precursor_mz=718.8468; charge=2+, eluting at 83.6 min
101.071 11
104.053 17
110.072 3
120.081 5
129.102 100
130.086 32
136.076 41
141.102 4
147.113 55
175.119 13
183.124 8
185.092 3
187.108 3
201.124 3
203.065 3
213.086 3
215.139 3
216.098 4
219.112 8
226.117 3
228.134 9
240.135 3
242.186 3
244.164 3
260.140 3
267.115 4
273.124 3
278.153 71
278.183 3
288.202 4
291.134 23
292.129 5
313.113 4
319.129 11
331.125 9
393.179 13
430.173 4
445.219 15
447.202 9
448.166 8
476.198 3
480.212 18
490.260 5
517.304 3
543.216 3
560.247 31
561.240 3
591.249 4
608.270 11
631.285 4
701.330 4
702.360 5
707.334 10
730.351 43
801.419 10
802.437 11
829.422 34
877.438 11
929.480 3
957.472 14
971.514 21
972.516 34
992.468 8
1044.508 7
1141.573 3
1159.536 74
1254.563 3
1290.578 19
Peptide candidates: {"[Delta:H(2)C(2)]-RFDDAVVQSDMK": 0.85}
PTMs: an acetaldehyde adduct on the N-terminus; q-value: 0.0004; Taxon: Mus musculus; Precursor neutral mass: 1435.679 Da
Assigned peaks: 147.11 = y1 | 278.15 = y2 | 393.18 = y3 | 480.21 = y4 | 608.27 = y5 | 707.33 = y6 | 877.44 = y8 | 992.47 = y9 | 1254.56 = y11 | 183.12 = b1 | 445.22 = b3 | 560.25 = b4 | 631.29 = b5 | 730.35 = b6 | 829.42 = b7 | 957.47 = b8 | 1044.51 = b9 | 1159.54 = b10 | 1290.58 = b11 | 129.10 = y1-H2O | 130.09 = y1-NH3 | 260.14 = y2-H2O | 591.25 = y5-NH3 | 543.22 = b4-NH3 | 702.36 = a6 | 801.42 = a7 | 929.48 = a8 | 203.07 = SD internal | 216.10 = QS internal | 228.13 = VQ internal | 313.11 = QSD-H2O internal | 331.13 = QSD internal | 101.07 = immonium Q | 104.05 = immonium M | 120.08 = immonium F

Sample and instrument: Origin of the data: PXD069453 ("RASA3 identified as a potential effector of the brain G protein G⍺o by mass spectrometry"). The sample was prepared from Mus musculus. Recorded for this sample: material: whole brain lysate immunoprecipitate; treatment: anti-Gαo IP, GTPγS; dose: 100 µM nucleotide; extract: gel plug in-gel tryptic digest. Protease for the digest: trypsin. What were the spectra measured on? Q Exactive Plus.